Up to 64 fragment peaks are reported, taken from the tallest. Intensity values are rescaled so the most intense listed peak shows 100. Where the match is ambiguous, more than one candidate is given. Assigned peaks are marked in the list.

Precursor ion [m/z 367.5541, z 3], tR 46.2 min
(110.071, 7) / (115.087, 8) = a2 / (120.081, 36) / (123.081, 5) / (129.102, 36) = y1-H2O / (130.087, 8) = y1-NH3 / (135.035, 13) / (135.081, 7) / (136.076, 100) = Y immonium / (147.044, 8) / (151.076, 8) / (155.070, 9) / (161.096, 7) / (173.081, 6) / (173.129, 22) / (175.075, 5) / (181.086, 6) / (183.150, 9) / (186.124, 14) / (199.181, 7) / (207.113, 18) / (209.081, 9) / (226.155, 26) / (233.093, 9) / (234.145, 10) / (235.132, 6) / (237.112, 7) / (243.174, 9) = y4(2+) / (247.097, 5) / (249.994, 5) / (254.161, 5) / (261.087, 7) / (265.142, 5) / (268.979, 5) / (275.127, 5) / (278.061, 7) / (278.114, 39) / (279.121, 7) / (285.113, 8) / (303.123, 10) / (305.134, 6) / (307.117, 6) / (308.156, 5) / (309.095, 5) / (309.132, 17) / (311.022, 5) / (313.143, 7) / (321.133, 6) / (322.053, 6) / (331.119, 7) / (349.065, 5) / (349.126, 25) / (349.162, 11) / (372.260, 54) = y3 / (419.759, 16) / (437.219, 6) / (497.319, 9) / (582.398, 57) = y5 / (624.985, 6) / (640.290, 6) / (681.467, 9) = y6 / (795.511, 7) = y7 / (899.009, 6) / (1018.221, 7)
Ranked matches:
1. AAYNVPLPKK | 99%
PTMs: none; Chemical formula: C52H85N13O13; Calculated monoisotopic mass: 1099.6390 Da; Error: +1.4 ppm; Explained intensity: 35%; Backbone bonds with an ion: 5 of 9; Protein: MICOS complex subunit MIC60 (IMMT, Q16891); Residues: 93-102; Species: Homo sapiens

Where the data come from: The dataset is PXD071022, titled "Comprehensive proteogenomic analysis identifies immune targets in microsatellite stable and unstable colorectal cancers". The analysed material came from Homo sapiens. The sample: material: primary tumor tissue (colon); clinical group: gastrointestinal stromal tumor; extract: HLA class I peptides (W6/32 immunoprecipitation). No enzymatic digestion preceded the measurement of these peptides. Data were collected on Orbitrap Ascend.